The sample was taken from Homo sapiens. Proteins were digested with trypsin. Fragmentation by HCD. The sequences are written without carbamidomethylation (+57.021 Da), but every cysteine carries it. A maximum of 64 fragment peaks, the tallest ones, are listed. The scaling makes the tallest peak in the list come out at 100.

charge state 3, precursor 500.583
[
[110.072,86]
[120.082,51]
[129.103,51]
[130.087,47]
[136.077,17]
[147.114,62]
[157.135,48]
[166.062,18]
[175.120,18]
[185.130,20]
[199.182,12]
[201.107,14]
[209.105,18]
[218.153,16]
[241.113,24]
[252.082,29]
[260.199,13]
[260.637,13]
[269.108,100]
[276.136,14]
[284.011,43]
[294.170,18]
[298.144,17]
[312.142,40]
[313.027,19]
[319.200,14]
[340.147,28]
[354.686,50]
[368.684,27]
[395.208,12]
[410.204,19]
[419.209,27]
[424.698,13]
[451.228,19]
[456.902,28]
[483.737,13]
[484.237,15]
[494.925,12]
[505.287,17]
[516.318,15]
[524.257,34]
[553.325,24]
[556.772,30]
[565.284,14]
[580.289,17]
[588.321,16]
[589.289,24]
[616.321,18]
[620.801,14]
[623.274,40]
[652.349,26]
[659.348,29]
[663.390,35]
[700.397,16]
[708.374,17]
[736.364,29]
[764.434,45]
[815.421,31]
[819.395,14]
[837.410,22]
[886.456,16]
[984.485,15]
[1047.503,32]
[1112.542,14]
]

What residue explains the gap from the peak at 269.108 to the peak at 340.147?
Spacing 71.039 -> alanine (A), residue mass 71.037.

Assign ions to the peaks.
[(147.11, "y1"), (218.15, "y2"), (319.20, "y3"), (652.35, "y5"), (395.21, "y6++"), (1047.50, "y9"), (524.26, "y9++"), (616.32, "y11++"), (456.90, "y12+++"), (269.11, "b2"), (340.15, "b3"), (424.70, "b8++"), (129.10, "y1-H2O"), (130.09, "y1-NH3"), (241.11, "a2"), (110.07, "immonium H"), (120.08, "immonium F")]

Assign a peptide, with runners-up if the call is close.
MHAISGNHFWTAK
How sure: 99%